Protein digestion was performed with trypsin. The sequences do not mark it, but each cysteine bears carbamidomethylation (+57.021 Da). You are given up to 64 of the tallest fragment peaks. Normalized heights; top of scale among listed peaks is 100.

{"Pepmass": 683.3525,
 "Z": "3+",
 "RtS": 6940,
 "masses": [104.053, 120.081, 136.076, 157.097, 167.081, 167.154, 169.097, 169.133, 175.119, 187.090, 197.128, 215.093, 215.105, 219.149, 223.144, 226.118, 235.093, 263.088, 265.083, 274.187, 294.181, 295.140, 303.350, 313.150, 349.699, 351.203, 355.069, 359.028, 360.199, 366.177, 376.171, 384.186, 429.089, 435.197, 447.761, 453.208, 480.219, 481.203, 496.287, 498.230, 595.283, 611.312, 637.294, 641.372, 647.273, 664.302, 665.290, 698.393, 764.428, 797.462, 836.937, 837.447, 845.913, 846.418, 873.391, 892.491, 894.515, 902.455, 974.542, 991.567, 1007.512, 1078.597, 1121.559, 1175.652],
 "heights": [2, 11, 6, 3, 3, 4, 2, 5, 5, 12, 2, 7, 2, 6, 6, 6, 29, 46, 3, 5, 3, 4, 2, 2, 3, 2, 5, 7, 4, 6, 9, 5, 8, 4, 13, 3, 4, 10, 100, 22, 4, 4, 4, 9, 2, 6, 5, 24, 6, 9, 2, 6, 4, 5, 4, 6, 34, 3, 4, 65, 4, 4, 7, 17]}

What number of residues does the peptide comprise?
A total of 21 residues.

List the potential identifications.
MMIPAGSANPSPPVGPALGQR (firm)

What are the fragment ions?
104.053 imm M, 157.097 internal VG, 169.097 internal PA, 169.133 internal PV-CO, 175.119 y1, 197.128 internal PV, 226.118 internal PAG, 235.093 a2, 263.088 b2, 294.181 internal PPV, 313.150 internal PAGS, 349.699 y7++, 351.203 internal PPVG, 360.199 y3, 376.171 b3, 384.186 internal PAGSA, 447.761 y9++, 496.287 y10++, 498.230 internal PAGSAN, 641.372 y6, 698.393 y7, 797.462 y8, 836.937 y18++, 873.391 b9, 894.515 y9, 974.542 y10-NH3, 991.567 y10, 1078.597 y11, 1175.652 y12

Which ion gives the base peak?
Ion y10++ is the peak at m/z 496.287: the last 10 residues (PPVGPALGQR), charge 2+.

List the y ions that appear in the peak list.
y1, y3, y6, y7, y8, y9, y10, y11, y12 and y18.